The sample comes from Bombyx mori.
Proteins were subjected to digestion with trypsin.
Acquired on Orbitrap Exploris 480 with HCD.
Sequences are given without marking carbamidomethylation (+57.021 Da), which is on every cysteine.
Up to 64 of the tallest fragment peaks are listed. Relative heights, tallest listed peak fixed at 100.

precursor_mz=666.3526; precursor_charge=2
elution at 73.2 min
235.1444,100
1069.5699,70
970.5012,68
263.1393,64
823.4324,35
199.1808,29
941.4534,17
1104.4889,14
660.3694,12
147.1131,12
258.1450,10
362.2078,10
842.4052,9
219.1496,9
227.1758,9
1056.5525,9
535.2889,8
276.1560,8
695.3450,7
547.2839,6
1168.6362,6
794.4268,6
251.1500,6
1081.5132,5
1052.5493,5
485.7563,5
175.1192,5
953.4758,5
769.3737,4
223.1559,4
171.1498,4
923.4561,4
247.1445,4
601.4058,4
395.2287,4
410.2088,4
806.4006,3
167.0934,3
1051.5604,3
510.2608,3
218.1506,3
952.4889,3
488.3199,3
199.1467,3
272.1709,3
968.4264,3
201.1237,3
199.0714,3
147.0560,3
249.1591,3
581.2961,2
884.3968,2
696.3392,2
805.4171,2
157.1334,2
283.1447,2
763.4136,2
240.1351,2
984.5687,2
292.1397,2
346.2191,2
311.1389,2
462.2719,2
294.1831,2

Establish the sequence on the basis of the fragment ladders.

In neutral form, the 2+ precursor at m/z 666.3526 has a mass of 1330.691 Da.

Starting from water plus a proton (19.018), the y series reads from the C-terminus:
y1 147.1131: +128.0953 = K
y2 276.1560: +129.0429 = E
y4 547.2839: +271.1279 = perhaps D + R (order unknown)
y5 660.3694: +113.0855 = L/I
y6 823.4324: +163.0630 = Y
y7 970.5012: +147.0688 = F
y8 1069.5699: +99.0687 = V
y9 1168.6362: +99.0663 = V
Difference between MH+ and the last y ion: 163.06 = Y

b ladder as read from the N-terminus, with a proton (1.007) as the base:
b2 263.1393: +262.1320 = perhaps V + Y (order unknown)
b3 362.2078: +99.0685 = V
b 1056.5525: +694.3447 = a gap (residues unknown)
Between the last b ion and the whole peptide (MH+ - H2O): 257.13 = perhaps A + W, or E + K, or R + T (order unknown)

Reading, N- to C-terminus: YVVFYL<gap 271.1279>EK (unresolved stretches are given as masses). Each L may be isoleucine.

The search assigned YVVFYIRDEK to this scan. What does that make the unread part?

271.1279: RD, 271.128 by calculation
The whole peptide comes to 1330.692 Da, against 1330.691 measured.

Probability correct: 0.99
Fragment matches:
ion	m/z
y1	147.1131
internal VF-CO	219.1496
a2	235.1444
internal VF	247.1445
y2-H2O	258.1450
b2	263.1393
y2	276.1560
internal FY-CO	283.1447
internal FY	311.1389
b3	362.2078
internal VFY	410.2088
y7 2+	485.7563
y8 2+	535.2889
y4	547.2839
y5	660.3694
y6-H2O	805.4171
y6-NH3	806.4006
y6	823.4324
y7-H2O	952.4889
y7-NH3	953.4758
y7	970.5012
y8-H2O	1051.5604
y8-NH3	1052.5493
b8	1056.5525
y8	1069.5699
y9	1168.6362
Likely also present: IIYGDSTADTFK, 2+, precursor 665.83. Ions: b2 227.1758, y2 294.1831, y3 395.2287, y4 510.2608, y5 581.2961, y7 769.3737, y8 884.3968, y10 1104.4889